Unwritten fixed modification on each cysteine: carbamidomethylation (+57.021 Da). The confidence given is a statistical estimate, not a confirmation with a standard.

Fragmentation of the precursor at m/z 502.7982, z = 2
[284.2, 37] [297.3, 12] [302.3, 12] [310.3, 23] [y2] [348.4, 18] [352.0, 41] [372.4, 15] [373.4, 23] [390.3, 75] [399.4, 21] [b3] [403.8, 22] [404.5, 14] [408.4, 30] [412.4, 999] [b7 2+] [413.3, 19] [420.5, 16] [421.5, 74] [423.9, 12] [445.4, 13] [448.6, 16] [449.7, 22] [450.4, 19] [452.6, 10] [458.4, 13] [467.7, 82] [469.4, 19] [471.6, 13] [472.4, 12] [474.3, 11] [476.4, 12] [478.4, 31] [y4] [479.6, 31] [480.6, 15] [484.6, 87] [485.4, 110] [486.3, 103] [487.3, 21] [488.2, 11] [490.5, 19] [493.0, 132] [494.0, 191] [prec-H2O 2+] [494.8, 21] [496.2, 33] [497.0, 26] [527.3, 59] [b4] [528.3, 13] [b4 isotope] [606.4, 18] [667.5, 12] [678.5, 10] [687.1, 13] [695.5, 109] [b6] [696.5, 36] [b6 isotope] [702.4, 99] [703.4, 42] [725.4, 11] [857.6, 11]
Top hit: RLEKPAKY, high
Mods: none
Formula: C46H77N13O12
Error: +0.4 ppm
Matched intensity: 50%
Species: Homo sapiens
Neutral mass: 1003.582 Da
Order not shown by the fragments: R1-E3, P5-A6

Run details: The sample was obtained from Homo sapiens. Experimental condition: strain: Expi293F; material: purified protein from PI-PLC-released cell supernatant; genotype: transient expression of HA-NTNG2; extract: HA affinity purification, in-gel chymotrypsin digest. Peptides were generated by digestion with chymotrypsin. The experiment used LTQ Orbitrap Velos as its mass spectrometer. Fragment m/z values are accurate only to about 0.5.